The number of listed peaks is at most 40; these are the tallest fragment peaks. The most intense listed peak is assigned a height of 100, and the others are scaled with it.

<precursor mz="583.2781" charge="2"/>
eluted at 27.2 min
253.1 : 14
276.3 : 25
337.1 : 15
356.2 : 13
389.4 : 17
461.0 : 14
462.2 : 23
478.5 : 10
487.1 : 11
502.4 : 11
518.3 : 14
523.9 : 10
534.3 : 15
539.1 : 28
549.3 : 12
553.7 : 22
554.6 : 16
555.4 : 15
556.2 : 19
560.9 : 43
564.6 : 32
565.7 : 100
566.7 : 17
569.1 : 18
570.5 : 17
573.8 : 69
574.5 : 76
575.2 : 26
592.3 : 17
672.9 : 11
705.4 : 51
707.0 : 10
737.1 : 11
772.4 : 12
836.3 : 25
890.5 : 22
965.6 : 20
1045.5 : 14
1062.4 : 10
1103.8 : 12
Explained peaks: 276.3 y(2) +TR, 478.5 y(4) +SD, 592.3 y(5) +N, 705.4 y(6) +I, 836.3 y(7) +M, 965.6 y(8) +E, 890.5 b(8), 574.5 precursor-H2O++
Best hit: LSEMINSDTR (99%)
Calculated mass: 1164.5445 Da; Cleavages seen: 6 of 9; From protein: Type I-B CRISPR-associated protein Cas8b/Csh1 (CPZ25_013985, A0A4P9CAB0); Location: 457-466; Protein's organism: Eubacterium maltosivorans; Precursor neutral mass: 1164.542 Da; Residues whose order the peaks leave open: L1-S2, S7-D8, T9-R10

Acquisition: Taxon: Eubacterium maltosivorans. Cells harvested at late exponential phase; in-stage-tip preparation with DTT reduction, acrylamide alkylation, on-tip trypsin digestion on C18 membranes; nanoLC-MS/MS on an LTQ-Orbitrap XL. enzyme=trypsin. Frag. method: CID. Fragments were measured at unit resolution, so match them within 0.5 m/z.